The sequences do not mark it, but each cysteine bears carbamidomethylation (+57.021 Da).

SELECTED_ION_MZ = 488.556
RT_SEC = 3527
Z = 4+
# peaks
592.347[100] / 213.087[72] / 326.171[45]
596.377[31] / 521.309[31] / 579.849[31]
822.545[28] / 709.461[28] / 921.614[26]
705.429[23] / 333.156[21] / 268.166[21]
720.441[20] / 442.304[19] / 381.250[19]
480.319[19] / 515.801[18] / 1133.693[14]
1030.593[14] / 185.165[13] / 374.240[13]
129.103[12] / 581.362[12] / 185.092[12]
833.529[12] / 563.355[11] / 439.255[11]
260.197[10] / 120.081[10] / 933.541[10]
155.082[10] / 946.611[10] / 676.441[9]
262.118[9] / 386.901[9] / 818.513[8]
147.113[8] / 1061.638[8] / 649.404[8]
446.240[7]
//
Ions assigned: 147.113 is y(1)+ +K; 260.197 is y(2)+ +L; 374.240 is y(3)+ +N; 521.309 is y(4)+ +F; 592.347 is y(5)+ +A; 705.429 is y(6)+ +I; 818.513 is y(7)+ +L; 933.541 is y(8)+ +D; 1030.593 is y(9)+ +P; 515.801 is y(9)++; 442.304 is b(4)+; 596.377 is b(6)+ +PG; 709.461 is b(7)+ +I; 822.545 is b(8)+ +L; 921.614 is b(9)+ +V; 1133.693 is b(11)+ +PD; 129.103 is y(1)-H2O+; 155.082 is int PG; 185.092 is int PD-CO; 213.087 is int PD; 262.118 is int FN; 268.166 is int IPG; 326.171 is int PDL; 333.156 is int AFN; 381.250 is int IPGI; 439.255 is int PDLI; 446.240 is int IAFN; 480.319 is int PGILV; 120.081 is Imm-F
Best candidate: KVTIPGILVPDLIAFNLK (confident)
Modified residues: none; Formula: C94H159N21O23; Calculated mass: 1950.1918 Da; Intensity explained: 82%

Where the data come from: Organism: Homo sapiens. The proteins were cleaved with trypsin. The peptide ions were fragmented by HCD.